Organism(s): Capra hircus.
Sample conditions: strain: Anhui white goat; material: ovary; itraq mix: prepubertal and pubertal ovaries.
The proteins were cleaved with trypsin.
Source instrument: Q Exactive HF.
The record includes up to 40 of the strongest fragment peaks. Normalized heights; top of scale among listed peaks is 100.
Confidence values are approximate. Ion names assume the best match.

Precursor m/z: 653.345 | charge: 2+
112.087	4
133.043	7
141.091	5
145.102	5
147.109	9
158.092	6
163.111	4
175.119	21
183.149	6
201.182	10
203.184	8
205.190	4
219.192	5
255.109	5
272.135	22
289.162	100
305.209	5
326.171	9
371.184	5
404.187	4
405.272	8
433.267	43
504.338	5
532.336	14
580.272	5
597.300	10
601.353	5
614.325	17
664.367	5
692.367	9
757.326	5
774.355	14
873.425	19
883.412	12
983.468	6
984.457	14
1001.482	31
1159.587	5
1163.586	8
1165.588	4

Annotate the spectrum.
175.119 [y1 +R]; 289.162 [y2 +N]; 404.187 [y3 +D]; 614.325 [y5 +PL]; 774.355 [y6 +C[Carbamidomethyl]]; 873.425 [y7 +V]; 433.267 [b1 +[iTRAQ8plex]-Q]; 532.336 [b2 +V]; 692.367 [b3 +C[Carbamidomethyl]]; 158.092 [y1-NH3]; 272.135 [y2-NH3]; 597.300 [y5-NH3]; 757.326 [y6-NH3]; 405.272 [a1]; 504.338 [a2]; 664.367 [a3]; 326.171 [internal PLD]; 112.087 [Imm-R-NH3]; 133.043 [Imm-C(cam)]

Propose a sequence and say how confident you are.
{"[iTRAQ8plex]-QVC[Carbamidomethyl]PLDNR": "99%"}

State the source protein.
E3 ubiquitin-protein ligase RBX1 (RBX1, A0A452G412), residues 92 to 99.

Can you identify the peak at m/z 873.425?
The m/z 873.425 peak is y7, meaning the last 7 residues (VCPLDNR), charge 1+.